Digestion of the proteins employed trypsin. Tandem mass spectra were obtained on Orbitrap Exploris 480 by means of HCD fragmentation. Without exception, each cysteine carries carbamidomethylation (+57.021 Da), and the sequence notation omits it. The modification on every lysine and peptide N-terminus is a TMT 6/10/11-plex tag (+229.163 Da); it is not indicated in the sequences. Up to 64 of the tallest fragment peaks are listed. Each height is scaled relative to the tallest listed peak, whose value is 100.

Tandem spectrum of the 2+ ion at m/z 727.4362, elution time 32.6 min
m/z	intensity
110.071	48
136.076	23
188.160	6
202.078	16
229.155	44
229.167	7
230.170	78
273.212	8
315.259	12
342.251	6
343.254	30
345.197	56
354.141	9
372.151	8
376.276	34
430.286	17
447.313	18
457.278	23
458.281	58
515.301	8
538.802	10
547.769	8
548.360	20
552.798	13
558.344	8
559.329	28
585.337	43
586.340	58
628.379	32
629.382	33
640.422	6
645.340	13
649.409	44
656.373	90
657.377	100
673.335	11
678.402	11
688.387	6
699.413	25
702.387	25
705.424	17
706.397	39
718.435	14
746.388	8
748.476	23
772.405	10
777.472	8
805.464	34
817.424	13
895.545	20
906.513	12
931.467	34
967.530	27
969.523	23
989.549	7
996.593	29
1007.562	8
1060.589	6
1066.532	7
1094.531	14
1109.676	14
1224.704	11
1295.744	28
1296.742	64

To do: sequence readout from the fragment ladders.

The neutral mass is 1452.858 Da for the 2+ precursor at m/z 727.4362.

y series, read from the C-terminus, beginning at water plus a proton (19.018):
y1 376.276: +357.258 = K(+229.16)
y2 447.313: +71.037 = A
y3 548.360: +101.047 = T
y4 649.409: +101.049 = T
y5 748.476: +99.067 = V
y6 895.545: +147.069 = F
y7 996.593: +101.048 = T
y8 1109.676: +113.083 = L/I
End of the y ladder to MH+: 344.19 = D with the terminal +229.16

b ions: N-terminus first, starting mass one proton (1.007):
b1 345.197: +344.190 = D with the terminal +229.16
b2 458.281: +113.084 = L/I
b3 559.329: +101.048 = T
b4 706.397: +147.068 = F
b5 805.464: +99.067 = V
b6 906.513: +101.049 = T
b7 1007.562: +101.049 = T
Remainder from the last b ion to MH+ minus water: 428.29 = a gap consistent with A + K(+229.16)

The peptide in the match is DITFVTTAK, at 1452.859 Da by calculation. Telling L from I takes more than these masses.

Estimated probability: 99%
Fragment annotation: whole tag 230.170, b1 345.197, y1 376.276, a2 430.286, y2 447.313, b2 458.281, y3 548.360, b3 559.329, y4 649.409, a4 678.402, b4-H2O 688.387, b4 706.397, parent-H2O 2+ 718.435, y5 748.476, a5 777.472, b5 805.464, y6 895.545, b6 906.513, b7-H2O 989.549, y7 996.593, b7 1007.562, b8-H2O 1060.589, y8 1109.676